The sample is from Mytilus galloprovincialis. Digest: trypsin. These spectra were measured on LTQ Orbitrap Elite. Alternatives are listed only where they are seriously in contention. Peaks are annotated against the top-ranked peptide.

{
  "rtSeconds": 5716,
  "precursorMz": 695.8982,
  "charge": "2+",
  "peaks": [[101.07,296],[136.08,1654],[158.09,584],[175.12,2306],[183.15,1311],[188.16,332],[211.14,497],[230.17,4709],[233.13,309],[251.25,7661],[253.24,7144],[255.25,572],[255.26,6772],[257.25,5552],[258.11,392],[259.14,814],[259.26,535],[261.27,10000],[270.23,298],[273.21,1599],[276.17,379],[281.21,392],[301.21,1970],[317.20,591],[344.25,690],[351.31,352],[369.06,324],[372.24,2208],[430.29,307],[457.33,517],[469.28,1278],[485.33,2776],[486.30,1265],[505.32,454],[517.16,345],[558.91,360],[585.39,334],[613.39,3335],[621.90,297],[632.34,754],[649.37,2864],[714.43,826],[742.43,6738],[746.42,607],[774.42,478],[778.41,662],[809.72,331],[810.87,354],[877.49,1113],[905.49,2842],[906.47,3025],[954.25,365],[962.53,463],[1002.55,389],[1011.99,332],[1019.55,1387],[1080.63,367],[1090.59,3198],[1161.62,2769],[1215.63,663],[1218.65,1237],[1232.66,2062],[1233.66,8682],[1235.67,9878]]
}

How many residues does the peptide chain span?
The peptide has 10 residues.

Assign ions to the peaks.
ion	m/z
imm Q	101.07
imm Y	136.08
y1-17	158.09
y1	175.12
cleaved tag	230.17
y2-17	259.14
a1	273.21
y2	276.17
b1	301.21
a2	344.25
b2	372.24
a3	457.33
y4-17	469.28
b3	485.33
y4	486.30
a4	585.39
b4	613.39
y5-17	632.34
y5	649.37
a5	714.43
b5	742.43
y6	778.41
a6	877.49
b6	905.49
y7	906.47
b7	1002.55
y8	1019.55
y9	1090.59

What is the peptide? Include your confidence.
[TMT6plex]-AAIQEYPITR - 99%

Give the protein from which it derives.
phenylalanine 4-monooxygenase (MGAL_10B034355, A0A8B6G0G5), residues 344 to 353.